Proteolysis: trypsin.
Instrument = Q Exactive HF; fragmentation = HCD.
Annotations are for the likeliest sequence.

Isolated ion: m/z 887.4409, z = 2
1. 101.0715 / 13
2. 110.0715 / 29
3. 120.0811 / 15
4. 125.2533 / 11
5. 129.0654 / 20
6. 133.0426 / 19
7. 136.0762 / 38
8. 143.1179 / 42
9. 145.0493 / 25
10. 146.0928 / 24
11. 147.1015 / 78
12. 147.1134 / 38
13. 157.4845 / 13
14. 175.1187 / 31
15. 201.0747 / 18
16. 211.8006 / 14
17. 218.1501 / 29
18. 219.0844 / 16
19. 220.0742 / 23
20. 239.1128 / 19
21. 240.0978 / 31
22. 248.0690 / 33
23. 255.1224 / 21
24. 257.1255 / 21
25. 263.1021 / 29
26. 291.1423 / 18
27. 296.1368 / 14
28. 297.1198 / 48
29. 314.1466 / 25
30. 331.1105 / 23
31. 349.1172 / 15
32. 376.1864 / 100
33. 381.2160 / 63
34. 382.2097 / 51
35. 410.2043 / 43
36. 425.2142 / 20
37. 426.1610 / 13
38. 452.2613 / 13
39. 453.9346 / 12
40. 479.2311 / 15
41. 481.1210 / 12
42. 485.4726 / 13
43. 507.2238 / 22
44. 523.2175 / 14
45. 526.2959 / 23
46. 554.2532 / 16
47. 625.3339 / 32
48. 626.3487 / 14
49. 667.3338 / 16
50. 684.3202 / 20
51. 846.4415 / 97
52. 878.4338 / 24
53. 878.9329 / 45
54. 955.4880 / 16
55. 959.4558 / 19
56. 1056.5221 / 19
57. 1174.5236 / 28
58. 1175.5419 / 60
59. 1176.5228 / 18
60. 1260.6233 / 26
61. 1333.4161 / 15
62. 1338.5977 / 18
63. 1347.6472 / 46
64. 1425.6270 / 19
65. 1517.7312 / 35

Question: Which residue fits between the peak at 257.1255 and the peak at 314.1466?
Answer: The residue mass of glycine (G) is 57.0215, which matches the gap of 57.0211.

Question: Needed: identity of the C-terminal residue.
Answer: Lysine, symbol K.

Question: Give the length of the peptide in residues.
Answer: Residues: 16.

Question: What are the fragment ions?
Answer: 101.0715 [a1], 110.0715 [Imm-H], 120.0811 [Imm-F], 147.1134 [y1], 239.1128 [b2-H2O], 240.0978 [b2-NH3], 257.1255 [b2], 296.1368 [b3-H2O], 297.1198 [b3-NH3], 314.1466 [b3], 410.2043 [b4-NH3], 526.2959 [y4], 554.2532 [b6-NH3], 684.3202 [b13-H2O++], 878.4338 [parent-H2O++], 878.9329 [parent-NH3++], 955.4880 [y8], 1056.5221 [y9], 1260.6233 [y11], 1347.6472 [y12]

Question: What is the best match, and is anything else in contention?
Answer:
1. QQGISGFTETAQHLEK (99%)